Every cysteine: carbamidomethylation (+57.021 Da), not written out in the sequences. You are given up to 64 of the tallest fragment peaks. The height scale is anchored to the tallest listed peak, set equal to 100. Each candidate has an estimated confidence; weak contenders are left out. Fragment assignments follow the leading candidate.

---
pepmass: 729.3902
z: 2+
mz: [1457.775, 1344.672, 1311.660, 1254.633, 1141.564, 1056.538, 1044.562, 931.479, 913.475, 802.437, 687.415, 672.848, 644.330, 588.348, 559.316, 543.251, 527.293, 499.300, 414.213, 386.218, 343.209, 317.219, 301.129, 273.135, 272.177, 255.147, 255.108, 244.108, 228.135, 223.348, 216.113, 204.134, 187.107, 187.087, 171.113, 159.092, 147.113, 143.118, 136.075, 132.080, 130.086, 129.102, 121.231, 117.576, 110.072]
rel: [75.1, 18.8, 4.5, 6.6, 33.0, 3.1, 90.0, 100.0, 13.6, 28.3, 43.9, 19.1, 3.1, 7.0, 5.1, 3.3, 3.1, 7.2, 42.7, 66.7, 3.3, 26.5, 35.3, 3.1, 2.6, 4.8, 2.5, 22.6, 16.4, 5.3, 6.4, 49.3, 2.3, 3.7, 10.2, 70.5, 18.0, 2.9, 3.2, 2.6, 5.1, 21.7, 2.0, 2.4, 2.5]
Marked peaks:
147.113	y1+
204.134	y2+
317.219	y3+
588.348	y5+
687.415	y6+
802.437	y7+
931.479	y8+
1044.562	y9+
644.330	y11++
1344.672	y12+
672.848	y12++
171.113	b2+
228.135	b3+
414.213	b4+
527.293	b5+
1141.564	b10+
1254.633	b11+
1311.660	b12+
129.102	y1-H2O+
130.086	y1-NH3+
187.107	y2-NH3+
913.475	y8-H2O+
143.118	a2+
386.218	a4+
499.300	a5+
1457.775	parent+
216.113	int(GW-CO)
244.108	int(GW)
301.129	int(GGW)
159.092	W immonium
Peptide: IGGWIEDVRDIGK
Reliability: 0.99
Modifications: none | Elemental formula: C65H104N18O20 | Calculated monoisotopic mass: 1456.7674 Da | Error: -1.1 ppm | Matched intensity: 95% | Cleavages seen: 11 of 12 | Protein match: Aspartate--tRNA(Asp) ligase (aspS1, A0A060HLS2) | Species: Nitrososphaera viennensis | Precursor neutral mass: 1456.766 Da

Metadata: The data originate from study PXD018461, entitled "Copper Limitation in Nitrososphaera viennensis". The sample was obtained from Nitrososphaera viennensis EN76. Sample conditions: strain: EN76; material: cells; treatment: copper limitation (TETA chelator); time: 13 days; extract: TRIzol protein extract. Protease for the digest: trypsin. Recorded on Q Exactive Plus. Multiply charged fragments may be listed at their singly charged m/z, since the data were charge-deconvoluted.